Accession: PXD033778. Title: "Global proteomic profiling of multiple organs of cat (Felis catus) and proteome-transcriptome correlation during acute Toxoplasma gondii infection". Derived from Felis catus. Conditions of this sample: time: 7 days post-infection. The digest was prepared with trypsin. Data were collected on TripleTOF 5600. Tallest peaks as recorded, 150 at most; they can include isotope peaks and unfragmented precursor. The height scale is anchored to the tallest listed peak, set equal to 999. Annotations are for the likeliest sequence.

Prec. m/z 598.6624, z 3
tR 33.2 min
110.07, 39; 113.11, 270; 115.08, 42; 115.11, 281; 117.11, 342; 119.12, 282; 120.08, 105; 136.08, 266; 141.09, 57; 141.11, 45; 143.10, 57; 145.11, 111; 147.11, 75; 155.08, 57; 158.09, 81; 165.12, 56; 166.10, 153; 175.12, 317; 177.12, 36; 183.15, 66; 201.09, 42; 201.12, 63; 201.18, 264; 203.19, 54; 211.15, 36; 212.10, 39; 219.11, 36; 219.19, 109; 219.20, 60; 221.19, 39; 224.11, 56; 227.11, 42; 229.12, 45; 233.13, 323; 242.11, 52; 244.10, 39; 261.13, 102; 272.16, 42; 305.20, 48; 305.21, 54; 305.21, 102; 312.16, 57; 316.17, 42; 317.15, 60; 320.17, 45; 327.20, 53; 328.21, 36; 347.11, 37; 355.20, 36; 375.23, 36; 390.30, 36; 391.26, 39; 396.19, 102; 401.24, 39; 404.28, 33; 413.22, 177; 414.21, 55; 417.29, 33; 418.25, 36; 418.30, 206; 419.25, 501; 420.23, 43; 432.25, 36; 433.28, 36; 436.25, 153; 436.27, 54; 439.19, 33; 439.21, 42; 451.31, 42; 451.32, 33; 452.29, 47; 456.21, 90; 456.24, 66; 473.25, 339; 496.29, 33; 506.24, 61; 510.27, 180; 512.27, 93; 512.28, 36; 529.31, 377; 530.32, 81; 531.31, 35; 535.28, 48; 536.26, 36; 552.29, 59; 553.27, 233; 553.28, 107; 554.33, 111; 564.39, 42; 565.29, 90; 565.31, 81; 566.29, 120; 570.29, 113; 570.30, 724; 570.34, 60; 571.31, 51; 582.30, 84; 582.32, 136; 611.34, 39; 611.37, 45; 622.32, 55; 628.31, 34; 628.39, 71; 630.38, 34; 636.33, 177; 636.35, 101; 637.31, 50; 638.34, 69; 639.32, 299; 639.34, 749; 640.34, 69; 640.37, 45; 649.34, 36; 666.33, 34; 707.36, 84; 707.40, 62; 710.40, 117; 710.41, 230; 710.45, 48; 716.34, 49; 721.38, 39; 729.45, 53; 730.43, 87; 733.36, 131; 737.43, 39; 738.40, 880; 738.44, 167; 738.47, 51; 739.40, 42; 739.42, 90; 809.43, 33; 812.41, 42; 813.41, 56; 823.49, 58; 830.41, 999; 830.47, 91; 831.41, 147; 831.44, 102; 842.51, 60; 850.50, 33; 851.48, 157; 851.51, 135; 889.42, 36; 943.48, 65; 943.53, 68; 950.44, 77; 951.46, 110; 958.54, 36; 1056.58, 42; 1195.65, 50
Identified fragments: 175.12 = y1; 473.25 = y4; 570.30 = y5; 733.36 = y6; 830.41 = y7; 1056.58 = y9; 419.25 = b1; 582.32 = b2; 639.34 = b3; 738.40 = b4; 851.48 = b5; 158.09 = y1-NH3; 456.21 = y4-NH3; 552.29 = y5-H2O; 553.27 = y5-NH3; 716.34 = y6-NH3; 812.41 = y7-H2O; 1195.65 = y11-NH3; 565.29 = b2-NH3; 622.32 = b3-NH3; 721.38 = b4-NH3; 391.26 = a1; 554.33 = a2; 611.34 = a3; 710.41 = a4; 823.49 = a5; 396.19 = internal PPSN; 136.08 = immonium Y; 305.21 = cleaved tag; 113.11 = tag reporter; 115.11 = tag reporter; 117.11 = tag reporter; 119.12 = tag reporter; 640.34 = b3 13C; 831.41 = y7 13C
Peptide candidates: {"[iTRAQ8plex]-NYGVIIPYPPSNR": "99%"}
Modified residues: an iTRAQ 8-plex tag on the N-terminus
Theoretical neutral mass: 1792.9779 Da
Precursor error: -7.0 ppm
Matched intensity: 49%
Cleavages seen: 10 of 12
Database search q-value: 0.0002
Neutral mass: 1792.965 Da
Residues the ladder does not order: P10-N12